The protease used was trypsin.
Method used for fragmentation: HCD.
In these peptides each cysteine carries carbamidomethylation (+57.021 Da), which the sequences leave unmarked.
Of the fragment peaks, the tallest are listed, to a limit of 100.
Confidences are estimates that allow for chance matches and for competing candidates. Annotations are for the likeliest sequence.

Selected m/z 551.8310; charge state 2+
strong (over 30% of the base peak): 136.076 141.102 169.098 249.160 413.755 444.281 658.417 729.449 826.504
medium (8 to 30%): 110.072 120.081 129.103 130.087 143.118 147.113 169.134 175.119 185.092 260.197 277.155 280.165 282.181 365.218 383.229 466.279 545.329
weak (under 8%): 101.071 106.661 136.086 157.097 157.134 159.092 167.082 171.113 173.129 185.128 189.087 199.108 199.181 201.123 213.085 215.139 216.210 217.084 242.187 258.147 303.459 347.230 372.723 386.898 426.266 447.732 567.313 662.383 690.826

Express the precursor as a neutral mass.
1101.647 Da, the result of (m/z minus 1.00728) times 2.

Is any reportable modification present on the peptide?
None to report.

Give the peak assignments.
147.113 (y1); 260.197 (y2); 347.230 (y3); 444.281 (y4); 545.329 (y5); 658.417 (y6); 729.449 (y7); 826.504 (y8); 413.755 (y8 2+); 277.155 (b2); 129.103 (y1-H2O); 130.087 (y1-NH3); 242.187 (y2-H2O); 249.160 (a2); 141.102 (int. PA-CO); 157.097 (int. PS-CO); 157.134 (int. AL-CO); 167.082 (int. PS-H2O); 169.098 (int. PA); 171.113 (int. TP-CO); 173.129 (int. SI-CO); 185.092 (int. PS); 185.128 (int. AL); 199.108 (int. TP); 201.123 (int. SI); 215.139 (int. LT); 282.181 (int. PAL); 383.229 (int. PALT); 567.313 (int. PALTPS); 136.076 (imm(Y))

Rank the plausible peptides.
LYPALTPSIK
How sure: very high, 99%

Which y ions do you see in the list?
y1, y2, y3, y4, y5, y6, y7 and y8.

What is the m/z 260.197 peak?
The signal at m/z 260.197 corresponds to y2, namely the last 2 residues (IK), charge 1+.